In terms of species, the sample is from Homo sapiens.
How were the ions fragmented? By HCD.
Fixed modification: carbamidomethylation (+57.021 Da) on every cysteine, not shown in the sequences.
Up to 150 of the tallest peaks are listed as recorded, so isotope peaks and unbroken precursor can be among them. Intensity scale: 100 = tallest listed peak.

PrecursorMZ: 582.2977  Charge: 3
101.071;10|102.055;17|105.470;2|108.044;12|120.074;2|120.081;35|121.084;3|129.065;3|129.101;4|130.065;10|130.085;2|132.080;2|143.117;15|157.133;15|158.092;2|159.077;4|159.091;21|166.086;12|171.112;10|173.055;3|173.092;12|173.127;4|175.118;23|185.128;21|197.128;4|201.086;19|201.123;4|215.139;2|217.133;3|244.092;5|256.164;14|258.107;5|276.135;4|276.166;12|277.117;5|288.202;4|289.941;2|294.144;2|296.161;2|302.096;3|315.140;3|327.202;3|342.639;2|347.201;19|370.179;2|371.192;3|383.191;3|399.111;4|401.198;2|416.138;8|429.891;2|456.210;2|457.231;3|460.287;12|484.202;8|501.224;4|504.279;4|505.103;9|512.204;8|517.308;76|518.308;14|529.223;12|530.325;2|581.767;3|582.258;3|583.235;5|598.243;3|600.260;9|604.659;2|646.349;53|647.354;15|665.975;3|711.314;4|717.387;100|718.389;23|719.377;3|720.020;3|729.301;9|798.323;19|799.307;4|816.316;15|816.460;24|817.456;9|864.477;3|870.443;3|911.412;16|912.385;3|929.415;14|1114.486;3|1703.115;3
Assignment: N(deam)GENIAESLVAEGLATR
Confidence in the match: 99%
Theoretical neutral mass: 1743.8639 Da | Precursor error: +4.2 ppm | Intensity explained: 69% | Cleavages seen: 14 of 16 | Species: Homo sapiens | Residues whose order the peaks leave open: N1-G2, S8-L9
Ion assignments: 102.055 (immonium E), 143.117 (internal-VA-CO), 157.133 (internal-IA-CO), 158.092 (y1-NH3), 171.112 (internal-VA), 173.055 (b2), 173.092 (internal-AT), 173.127 (internal-SL-CO), 175.118 (y1), 185.128 (internal-IA), 201.086 (internal-AE), 201.123 (internal-SL), 244.092 (internal-EN), 258.107 (internal-AEG), 276.166 (y2), 302.096 (b3), 347.201 (y3), 371.192 (internal-AEGL), 399.111 (b4-NH3), 401.198 (internal-IAES), 416.138 (b4), 460.287 (y4), 517.308 (y5), 518.308 (y5 iso1), 529.223 (b5), 600.260 (b6), 646.349 (y6), 647.354 (y6 iso1), 717.387 (y7), 718.389 (y7 iso1), 729.301 (b7), 798.323 (b8-H2O), 799.307 (b8-NH3), 816.460 (y8), 817.456 (y8 iso1), 911.412 (b9-H2O), 912.385 (b9-NH3), 929.415 (b9)